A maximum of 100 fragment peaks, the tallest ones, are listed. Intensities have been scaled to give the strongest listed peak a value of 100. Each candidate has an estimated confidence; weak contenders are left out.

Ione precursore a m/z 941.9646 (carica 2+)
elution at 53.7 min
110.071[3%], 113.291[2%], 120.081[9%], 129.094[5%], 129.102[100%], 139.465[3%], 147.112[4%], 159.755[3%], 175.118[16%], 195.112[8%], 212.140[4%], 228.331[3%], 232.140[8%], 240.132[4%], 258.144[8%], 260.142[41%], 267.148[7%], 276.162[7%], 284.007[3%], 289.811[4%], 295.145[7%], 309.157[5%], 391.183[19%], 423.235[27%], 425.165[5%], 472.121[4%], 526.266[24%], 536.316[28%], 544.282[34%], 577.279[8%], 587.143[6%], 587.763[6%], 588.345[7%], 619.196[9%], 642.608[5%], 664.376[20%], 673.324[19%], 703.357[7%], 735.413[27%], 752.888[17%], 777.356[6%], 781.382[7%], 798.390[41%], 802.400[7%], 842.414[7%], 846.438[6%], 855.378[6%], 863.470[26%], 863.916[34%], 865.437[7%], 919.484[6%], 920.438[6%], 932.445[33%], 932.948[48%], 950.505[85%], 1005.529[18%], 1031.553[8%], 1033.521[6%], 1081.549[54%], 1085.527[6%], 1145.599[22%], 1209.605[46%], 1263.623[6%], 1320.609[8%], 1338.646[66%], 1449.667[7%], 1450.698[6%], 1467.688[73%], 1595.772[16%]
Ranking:
#1 (carb)-LMKEEQMSQAQLFTR [99%]
PTMs: carbamylation on the N-terminus; Elemental formula: C79H131N23O26S2; Precursor mass error: +3.7 ppm; Bonds covered: 13 of 14; Protein match: Acyl-coenzyme A thioesterase THEM4 (THEM4, Q5T1C6); Position in protein: 99-113; Organism: Homo sapiens; Precursor neutral mass: 1881.915 Da
Peak annotations:
175.12: y1
423.24: y3
536.32: y4
664.38: y5
735.41: y6
863.47: y7
950.51: y8
1081.55: y9
1209.61: y10
1338.65: y11
1467.69: y12
1595.77: y13
798.39: y13++
863.92: y14++
846.44: y7-NH3
1449.67: y12-H2O
129.10: a1
260.14: a2
932.95: parent-H2O++
240.13: int. KE-H2O
258.14: int. KE
120.08: imm. F

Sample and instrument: Derived from Homo sapiens. The proteins were cleaved with trypsin. For these spectra the fragmentation method was HCD.